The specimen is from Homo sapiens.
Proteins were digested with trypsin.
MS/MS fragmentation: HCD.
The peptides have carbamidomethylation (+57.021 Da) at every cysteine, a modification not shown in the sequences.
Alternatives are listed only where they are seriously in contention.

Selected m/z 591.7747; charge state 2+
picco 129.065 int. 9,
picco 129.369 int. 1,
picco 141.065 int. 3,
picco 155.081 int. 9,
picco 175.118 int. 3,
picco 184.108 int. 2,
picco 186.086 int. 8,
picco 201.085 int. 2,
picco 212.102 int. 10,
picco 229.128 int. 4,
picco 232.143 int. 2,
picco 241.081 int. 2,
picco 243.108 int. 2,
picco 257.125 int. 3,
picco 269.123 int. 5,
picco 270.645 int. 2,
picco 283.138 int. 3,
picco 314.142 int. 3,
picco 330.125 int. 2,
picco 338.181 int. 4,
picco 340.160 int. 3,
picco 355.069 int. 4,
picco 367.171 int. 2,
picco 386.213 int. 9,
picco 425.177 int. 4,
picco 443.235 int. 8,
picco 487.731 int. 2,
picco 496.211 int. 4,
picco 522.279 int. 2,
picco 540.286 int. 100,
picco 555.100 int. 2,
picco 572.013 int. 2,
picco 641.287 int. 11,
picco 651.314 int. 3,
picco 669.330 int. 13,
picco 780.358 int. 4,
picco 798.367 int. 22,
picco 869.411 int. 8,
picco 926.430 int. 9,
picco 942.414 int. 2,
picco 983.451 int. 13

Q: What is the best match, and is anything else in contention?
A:
1) GAAGGAEQ(deam)PGPGGR: 99%

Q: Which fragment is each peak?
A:
129.065	b2
155.081	internal PG
175.118	y1
186.086	internal AGG
201.085	internal AE
212.102	internal GPG
229.128	a4
232.143	y2
257.125	b4
269.123	internal GPGG
314.142	b5
367.171	b6-H2O
386.213	y4
443.235	y5
496.211	b7-H2O
540.286	y6
669.330	y7
780.358	y8-H2O
798.367	y8
869.411	y9
926.430	y10
983.451	y11

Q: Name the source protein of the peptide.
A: Ethanolamine-phosphate cytidylyltransferase (PCYT2, Q99447), residues 7 to 20.

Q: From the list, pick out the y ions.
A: y1, y2, y4, y5, y6, y7, y8, y9, y10 and y11.